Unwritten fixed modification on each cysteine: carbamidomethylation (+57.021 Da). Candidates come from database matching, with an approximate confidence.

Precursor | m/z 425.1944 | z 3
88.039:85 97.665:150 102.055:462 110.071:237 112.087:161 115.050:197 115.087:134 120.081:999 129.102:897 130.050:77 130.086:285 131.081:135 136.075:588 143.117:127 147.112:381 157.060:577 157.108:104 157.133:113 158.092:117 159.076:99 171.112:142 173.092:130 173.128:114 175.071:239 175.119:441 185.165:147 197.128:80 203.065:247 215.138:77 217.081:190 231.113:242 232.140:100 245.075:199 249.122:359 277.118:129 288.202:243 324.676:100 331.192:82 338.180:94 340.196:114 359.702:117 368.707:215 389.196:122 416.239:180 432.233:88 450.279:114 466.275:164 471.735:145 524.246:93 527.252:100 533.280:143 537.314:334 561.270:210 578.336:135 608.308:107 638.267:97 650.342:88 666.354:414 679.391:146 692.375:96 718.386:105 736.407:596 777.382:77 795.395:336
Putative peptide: SDEFEEAYRK 0.99
Molecular formula: C55H80N14O21
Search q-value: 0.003
Observed mass: 1272.561 Da
Residues the ladder does not order: S1-D2, Y8-R9
Interpreted peaks: 120.081 = immonium F, 129.102 = y1-H2O, 136.075 = immonium Y, 102.055 = immonium E, 666.354 = y5, 147.112 = y1, 795.395 = y6, 537.314 = y4, 130.086 = y1-NH3, 203.065 = b2, 175.071 = a2, 466.275 = y3, 112.087 = immonium R-NH3, 471.735 = y7^2, 389.196 = y6-H2O^2, 527.252 = y8-H2O^2, 324.676 = y5-H2O^2, 88.039 = immonium D, 777.382 = y6-H2O

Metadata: Conditions of this sample: organism: Homo sapiens; material: dental calculus (archaeological). Proteins were proteolysed with trypsin. MS2 spectra: HCD, acquired on Q Exactive Plus.